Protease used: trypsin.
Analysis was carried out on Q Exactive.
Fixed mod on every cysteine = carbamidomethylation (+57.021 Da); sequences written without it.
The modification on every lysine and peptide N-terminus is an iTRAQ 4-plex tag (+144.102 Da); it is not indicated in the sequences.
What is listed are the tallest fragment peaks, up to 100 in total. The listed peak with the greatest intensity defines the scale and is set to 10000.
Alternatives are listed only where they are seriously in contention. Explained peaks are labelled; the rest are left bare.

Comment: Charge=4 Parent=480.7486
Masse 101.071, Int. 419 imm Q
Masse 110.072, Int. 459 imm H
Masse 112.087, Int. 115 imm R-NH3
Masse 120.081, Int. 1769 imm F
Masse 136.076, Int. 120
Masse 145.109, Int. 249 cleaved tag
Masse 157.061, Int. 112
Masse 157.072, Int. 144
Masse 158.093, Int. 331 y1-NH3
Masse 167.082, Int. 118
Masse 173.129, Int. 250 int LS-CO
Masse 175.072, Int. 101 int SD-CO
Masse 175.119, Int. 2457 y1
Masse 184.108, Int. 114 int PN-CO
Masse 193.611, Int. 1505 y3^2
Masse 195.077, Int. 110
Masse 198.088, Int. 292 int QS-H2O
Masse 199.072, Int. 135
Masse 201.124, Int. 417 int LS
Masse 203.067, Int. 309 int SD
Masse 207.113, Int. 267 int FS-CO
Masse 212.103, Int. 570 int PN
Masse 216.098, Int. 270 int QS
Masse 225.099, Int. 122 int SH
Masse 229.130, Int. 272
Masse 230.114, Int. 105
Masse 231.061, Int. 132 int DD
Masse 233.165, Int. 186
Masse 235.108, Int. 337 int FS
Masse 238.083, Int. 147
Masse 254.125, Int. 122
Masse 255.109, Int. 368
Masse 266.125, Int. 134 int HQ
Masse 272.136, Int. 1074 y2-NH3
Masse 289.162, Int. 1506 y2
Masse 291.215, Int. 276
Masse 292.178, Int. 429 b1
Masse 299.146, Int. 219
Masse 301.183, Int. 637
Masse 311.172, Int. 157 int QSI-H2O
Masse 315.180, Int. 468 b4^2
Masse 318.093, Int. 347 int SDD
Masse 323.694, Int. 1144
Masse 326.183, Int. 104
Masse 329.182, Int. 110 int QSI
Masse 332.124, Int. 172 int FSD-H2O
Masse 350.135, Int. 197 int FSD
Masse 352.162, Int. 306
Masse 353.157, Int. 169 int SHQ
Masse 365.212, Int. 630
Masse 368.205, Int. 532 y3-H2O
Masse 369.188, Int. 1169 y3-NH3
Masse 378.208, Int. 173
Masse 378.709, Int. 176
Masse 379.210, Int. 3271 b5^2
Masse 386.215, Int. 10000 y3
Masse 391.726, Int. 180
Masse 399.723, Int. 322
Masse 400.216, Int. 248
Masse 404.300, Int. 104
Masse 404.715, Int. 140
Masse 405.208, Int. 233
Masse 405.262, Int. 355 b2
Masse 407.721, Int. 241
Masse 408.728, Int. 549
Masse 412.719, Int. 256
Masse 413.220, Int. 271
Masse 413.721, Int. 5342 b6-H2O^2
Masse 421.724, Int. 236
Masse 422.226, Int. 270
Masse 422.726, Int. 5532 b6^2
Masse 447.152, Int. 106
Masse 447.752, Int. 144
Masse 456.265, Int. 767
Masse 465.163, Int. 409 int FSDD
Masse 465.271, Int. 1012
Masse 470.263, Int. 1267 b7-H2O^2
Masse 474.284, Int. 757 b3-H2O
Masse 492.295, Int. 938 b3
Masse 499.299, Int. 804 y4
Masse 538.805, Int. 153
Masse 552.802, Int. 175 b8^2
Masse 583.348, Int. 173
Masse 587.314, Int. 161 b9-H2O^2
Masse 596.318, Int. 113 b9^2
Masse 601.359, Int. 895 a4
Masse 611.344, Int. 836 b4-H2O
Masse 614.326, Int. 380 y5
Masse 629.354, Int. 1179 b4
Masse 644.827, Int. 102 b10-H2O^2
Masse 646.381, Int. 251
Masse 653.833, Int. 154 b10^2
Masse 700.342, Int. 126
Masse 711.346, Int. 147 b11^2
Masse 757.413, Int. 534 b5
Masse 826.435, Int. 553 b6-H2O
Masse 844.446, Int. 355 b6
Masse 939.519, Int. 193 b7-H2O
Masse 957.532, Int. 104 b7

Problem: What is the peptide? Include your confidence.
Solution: FLSHQSIFSDDLPNR (confidence 0.99)

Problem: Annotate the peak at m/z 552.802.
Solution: m/z 552.802: b8^2, the first 8 residues (FLSHQSIF), charge 2+.